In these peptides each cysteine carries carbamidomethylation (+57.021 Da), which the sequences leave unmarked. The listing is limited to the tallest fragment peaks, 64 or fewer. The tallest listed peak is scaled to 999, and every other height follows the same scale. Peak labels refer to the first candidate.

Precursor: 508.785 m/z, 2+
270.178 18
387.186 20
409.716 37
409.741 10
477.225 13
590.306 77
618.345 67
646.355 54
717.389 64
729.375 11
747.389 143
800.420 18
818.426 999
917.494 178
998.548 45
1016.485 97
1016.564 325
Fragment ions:
618.345 → y4
747.389 → y5 +E
818.426 → y6 +A
409.716 → y6^2
917.494 → y7 +V
270.178 → b3 +VVA
387.186 → y3-17
729.375 → y5-18
800.420 → y6-18
1016.564 → parent
Assignment: VVAEK(+86.04)QEK (90%)
Mods: hydroxyisobutyrylation on K5
Elemental formula: C44H77N11O16
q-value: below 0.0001
Protein match: Putative RNA-binding protein Luc7-like 2 (Luc7l2, Q7TNC4)
Taxon: Mus musculus
Neutral mass: 1015.555 Da
Residues the ladder does not order: K5-K8

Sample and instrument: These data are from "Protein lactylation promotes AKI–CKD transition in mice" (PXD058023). Taxon: Mus musculus. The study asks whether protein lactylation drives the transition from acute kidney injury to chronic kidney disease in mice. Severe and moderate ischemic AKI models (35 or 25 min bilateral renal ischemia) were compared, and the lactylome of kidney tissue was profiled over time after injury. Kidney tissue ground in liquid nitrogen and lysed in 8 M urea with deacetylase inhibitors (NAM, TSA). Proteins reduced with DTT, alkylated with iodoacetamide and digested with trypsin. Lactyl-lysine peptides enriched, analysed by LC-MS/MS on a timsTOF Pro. The sample: material: kidney. Proteins were digested with trypsin. The mass spectrometer was timsTOF Pro. Fragments with a clear isotope pattern were recalculated as singly charged ions.